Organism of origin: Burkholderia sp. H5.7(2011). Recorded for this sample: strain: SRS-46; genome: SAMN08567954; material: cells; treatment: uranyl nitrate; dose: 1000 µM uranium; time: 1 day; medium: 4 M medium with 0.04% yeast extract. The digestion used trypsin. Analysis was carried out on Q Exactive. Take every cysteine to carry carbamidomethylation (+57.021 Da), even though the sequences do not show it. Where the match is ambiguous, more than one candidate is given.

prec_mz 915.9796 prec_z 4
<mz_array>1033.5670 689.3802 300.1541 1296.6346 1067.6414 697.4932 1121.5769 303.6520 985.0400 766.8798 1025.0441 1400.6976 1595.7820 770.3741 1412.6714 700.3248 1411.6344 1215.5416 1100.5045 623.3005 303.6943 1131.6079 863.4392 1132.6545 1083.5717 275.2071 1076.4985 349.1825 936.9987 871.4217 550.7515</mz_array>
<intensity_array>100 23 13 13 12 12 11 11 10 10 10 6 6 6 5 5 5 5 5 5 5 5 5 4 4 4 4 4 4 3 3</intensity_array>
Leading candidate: LADPINTHPNPNDPVPPGEELFTQGNQAPVLLKK (weak, 60%)
Measured neutral mass: 3659.889 Da
Peak assignments: 275.2071 (y2); 300.1541 (b3); 623.3005 (PPGEEL internal); 689.3802 (y19(3+)); 697.4932 (y6); 700.3248 (b13(2+)); 985.0400 (y18(2+)); 1025.0441 (y19-17(2+)); 1033.5670 (y19(2+)); 1067.6414 (y10); 1131.6079 (y21(2+)); 1595.7820 (b15)